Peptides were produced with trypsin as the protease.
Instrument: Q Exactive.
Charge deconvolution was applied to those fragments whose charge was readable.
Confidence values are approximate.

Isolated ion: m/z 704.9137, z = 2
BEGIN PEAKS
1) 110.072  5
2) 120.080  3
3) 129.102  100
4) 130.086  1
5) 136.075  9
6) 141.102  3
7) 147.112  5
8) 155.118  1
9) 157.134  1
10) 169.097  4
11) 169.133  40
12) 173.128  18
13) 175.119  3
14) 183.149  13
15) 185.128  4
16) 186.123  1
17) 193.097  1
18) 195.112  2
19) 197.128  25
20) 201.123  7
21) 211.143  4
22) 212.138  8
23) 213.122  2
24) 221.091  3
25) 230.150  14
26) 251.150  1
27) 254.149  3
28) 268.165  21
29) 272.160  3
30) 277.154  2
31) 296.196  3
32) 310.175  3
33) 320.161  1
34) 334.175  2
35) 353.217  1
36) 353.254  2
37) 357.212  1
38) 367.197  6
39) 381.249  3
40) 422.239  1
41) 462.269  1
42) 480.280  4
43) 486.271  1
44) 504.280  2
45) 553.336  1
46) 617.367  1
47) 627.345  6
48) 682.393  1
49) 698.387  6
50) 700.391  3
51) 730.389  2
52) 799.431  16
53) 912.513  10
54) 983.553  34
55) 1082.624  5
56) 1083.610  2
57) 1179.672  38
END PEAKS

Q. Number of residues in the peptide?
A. The peptide is 13 residues long.

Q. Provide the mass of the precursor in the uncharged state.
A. Evaluating 2 × (m/z − 1.00728) gives 1407.813 Da.

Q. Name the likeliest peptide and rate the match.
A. TKPVALTAFLGYK (very strong, 99%)

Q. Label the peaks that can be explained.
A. 120.080 -> immonium F; 129.102 -> y(1)-H2O; 130.086 -> y(1)-NH3; 136.075 -> immonium Y; 147.112 -> y(1); 212.138 -> b(2)-H2O; 213.122 -> b(2)-NH3; 230.150 -> b(2); 268.165 -> int(PVA); 310.175 -> y(2); 320.161 -> int(TAF); 334.175 -> int(LGY); 357.212 -> int(ALTA); 367.197 -> y(3); 381.249 -> int(PVAL); 462.269 -> y(4)-H2O; 480.280 -> y(4); 553.336 -> int(PVALTA); 627.345 -> y(5); 698.387 -> y(6); 799.431 -> y(7); 912.513 -> y(8); 983.553 -> y(9); 1082.624 -> y(10); 1179.672 -> y(11)